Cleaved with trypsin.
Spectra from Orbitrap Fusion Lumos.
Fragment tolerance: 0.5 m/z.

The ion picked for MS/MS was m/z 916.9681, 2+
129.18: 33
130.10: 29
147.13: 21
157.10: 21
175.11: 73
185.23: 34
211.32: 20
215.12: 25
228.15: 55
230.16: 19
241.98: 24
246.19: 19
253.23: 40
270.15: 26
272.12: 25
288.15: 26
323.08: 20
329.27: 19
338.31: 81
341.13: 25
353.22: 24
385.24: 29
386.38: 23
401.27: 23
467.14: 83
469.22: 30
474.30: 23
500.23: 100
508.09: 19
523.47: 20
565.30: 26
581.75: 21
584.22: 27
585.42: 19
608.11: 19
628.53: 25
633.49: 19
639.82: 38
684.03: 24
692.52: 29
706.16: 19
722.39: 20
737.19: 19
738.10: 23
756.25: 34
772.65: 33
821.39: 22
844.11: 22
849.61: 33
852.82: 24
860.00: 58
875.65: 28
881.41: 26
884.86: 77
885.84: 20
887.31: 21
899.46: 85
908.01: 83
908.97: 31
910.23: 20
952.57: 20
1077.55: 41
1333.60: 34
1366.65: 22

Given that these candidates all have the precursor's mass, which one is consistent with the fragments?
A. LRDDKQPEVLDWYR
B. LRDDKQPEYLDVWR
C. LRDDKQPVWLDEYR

C.

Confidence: 0.99
Interpreted peaks: {"175.11": "y1", "338.31": "y2", "467.14": "y3", "881.41": "y6", "1077.55": "y8", "1333.60": "y10", "270.15": "b2", "385.24": "b3", "500.23": "b4", "756.25": "b6", "952.57": "b8", "1366.65": "b11", "684.03": "b11 2+", "157.10": "y1-H2O", "565.30": "y4-NH3", "253.23": "b2-NH3", "908.01": "parent-H2O 2+"}